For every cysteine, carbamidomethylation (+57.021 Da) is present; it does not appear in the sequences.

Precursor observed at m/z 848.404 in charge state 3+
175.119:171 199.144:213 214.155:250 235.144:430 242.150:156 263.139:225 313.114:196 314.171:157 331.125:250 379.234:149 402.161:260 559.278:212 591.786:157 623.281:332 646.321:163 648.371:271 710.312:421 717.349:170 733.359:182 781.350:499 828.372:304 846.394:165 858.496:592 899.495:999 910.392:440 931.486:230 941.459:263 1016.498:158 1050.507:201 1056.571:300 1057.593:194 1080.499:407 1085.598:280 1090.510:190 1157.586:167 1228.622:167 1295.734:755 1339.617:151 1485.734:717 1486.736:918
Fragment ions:
y8	781.350
y9	910.392
a2	235.144
y7	710.312
y11	1080.499
y6	623.281
b2	263.139
b10	1090.510
y8-CH4SO	717.349
y17-H2O^2+	846.394
y11-CH4SO	1016.498
internal LEA	314.171
internal AGL	242.150
y14	1339.617
First choice: VYPSADLSEQISTAGLEASGTGNM[Oxidation]K isolated at M+1 - high
PTMs: oxidation on M24
Matched intensity: 31%
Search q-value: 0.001
Residues the ladder does not order: V1-Y2, P3-Q10, S12-A14, G15-L16, G20-K25

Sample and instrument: Proteins were digested with trypsin. Data were collected with HCD fragmentation on Q Exactive.